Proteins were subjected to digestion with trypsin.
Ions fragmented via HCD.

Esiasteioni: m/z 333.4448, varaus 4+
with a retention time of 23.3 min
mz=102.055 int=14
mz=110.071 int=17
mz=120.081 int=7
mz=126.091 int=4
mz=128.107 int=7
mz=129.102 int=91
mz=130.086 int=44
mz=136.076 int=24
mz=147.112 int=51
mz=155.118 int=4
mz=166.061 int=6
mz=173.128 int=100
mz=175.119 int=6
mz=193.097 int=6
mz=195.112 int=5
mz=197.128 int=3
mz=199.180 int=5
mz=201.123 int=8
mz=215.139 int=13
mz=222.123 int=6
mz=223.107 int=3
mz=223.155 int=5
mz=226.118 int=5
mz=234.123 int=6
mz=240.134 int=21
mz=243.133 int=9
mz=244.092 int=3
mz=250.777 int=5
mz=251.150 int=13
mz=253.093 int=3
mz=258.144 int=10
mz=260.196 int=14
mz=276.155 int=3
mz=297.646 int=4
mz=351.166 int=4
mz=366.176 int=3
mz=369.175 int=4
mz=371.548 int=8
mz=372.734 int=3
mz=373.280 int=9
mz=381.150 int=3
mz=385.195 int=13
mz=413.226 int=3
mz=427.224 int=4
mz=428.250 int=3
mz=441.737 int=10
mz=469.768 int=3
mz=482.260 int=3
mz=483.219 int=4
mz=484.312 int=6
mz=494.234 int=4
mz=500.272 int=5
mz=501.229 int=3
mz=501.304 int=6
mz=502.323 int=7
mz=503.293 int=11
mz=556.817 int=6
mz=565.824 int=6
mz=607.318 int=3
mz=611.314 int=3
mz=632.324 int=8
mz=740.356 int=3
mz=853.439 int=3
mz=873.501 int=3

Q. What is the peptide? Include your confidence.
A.
* SLEKENKELLK - 99%

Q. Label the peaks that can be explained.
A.
173.128 a(2)
129.102 y(1)-H2O
147.112 y(1)
130.086 y(1)-NH3
102.055 immonium E
260.196 y(2)
373.280 y(3)
201.123 b(2)
502.323 y(4)
556.817 y(9)-H2O²⁺
484.312 y(4)-H2O
501.304 y(8)²⁺
565.824 y(9)²⁺
500.272 internal LEKE
372.734 y(6)²⁺
428.250 y(7)-H2O²⁺
501.229 internal EKEN
873.501 y(7)